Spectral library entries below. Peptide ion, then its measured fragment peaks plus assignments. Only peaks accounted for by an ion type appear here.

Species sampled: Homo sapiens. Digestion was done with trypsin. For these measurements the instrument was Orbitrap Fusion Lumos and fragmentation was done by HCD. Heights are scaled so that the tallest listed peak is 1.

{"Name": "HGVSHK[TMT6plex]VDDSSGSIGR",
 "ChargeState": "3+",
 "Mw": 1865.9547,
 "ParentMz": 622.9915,
 "msms": [[110.071,0.80,"immonium H"],[158.092,0.06,"y1-NH3"],[167.093,0.12,"a2"],[175.119,0.14,"y1"],[195.088,0.74,"b2"],[215.114,0.05,"y2-NH3"],[225.098,0.05,"internal SH"],[230.171,0.25,"cleaved tag"],[232.141,0.04,"y2"],[266.162,0.05,"a3"],[276.146,0.35,"b3-H2O"],[294.157,0.27,"b3"],[353.194,0.05,"a4"],[363.179,0.12,"b4-H2O"],[381.189,0.11,"b4"],[438.258,0.20,"b6²⁺"],[487.792,0.09,"b7²⁺"],[489.279,0.07,"y5"],[490.257,0.07,"a5"],[500.238,0.04,"b5-H2O"],[518.249,0.06,"b5"],[525.277,0.10,"y13³⁺"],[545.305,0.17,"b8²⁺"],[572.362,0.04,"internal K[TMT6plex]VD"],[576.311,0.09,"y6"],[577.308,0.29,"y15³⁺"],[582.357,0.05,"internal SHK[TMT6plex]"],[602.818,0.15,"b9²⁺"],[616.991,0.28,"prec-H2O³⁺"],[663.344,0.63,"y7"],[675.366,0.45,"y11²⁺"],[681.426,0.05,"internal VSHK[TMT6plex]"],[687.391,0.04,"internal K[TMT6plex]VDD"],[718.365,0.05,"b12²⁺"],[743.895,0.44,"y12²⁺"],[752.872,0.09,"b13-H2O²⁺"],[761.878,0.07,"b13²⁺"],[778.376,0.54,"y8"],[778.906,0.07,"y13-NH3²⁺"],[787.411,1.00,"y13²⁺"],[827.940,0.05,"y14-H2O²⁺"],[836.945,0.45,"y14²⁺"],[856.444,0.12,"y15-H2O²⁺"],[865.457,0.93,"y15²⁺"],[893.397,0.35,"y9"],[992.465,0.38,"y10"]]}
Match confidence: firm, 99%

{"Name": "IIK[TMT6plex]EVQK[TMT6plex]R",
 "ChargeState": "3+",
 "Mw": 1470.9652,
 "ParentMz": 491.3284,
 "msms": [[175.119,0.57,"y1"],[199.181,0.48,"a2"],[227.175,0.08,"b2"],[230.171,1.00,"cleaved tag"],[292.722,0.17,"b3²⁺"],[330.723,0.07,"y3²⁺"],[357.244,0.07,"b4²⁺"],[380.258,0.91,"y4²⁺"],[485.329,0.08,"prec-H2O³⁺"],[485.659,0.16,"prec-NH3³⁺"],[515.353,0.12,"y2-NH3"],[584.436,0.20,"b3"],[586.379,0.09,"internal K[TMT6plex]EV"],[600.399,0.26,"internal IK[TMT6plex]E"],[614.897,0.31,"y6-NH3²⁺"],[623.410,0.16,"y6²⁺"],[643.413,0.33,"y3-NH3"],[671.441,0.22,"y7-NH3²⁺"],[685.483,0.10,"a4"],[699.469,0.09,"internal IK[TMT6plex]EV"],[713.482,0.46,"b4"],[742.480,0.11,"y4-NH3"],[812.551,0.10,"b5"],[871.526,0.09,"y5-NH3"],[888.553,0.12,"y5"],[940.610,0.11,"b6"]]}
Match confidence: firm, 99%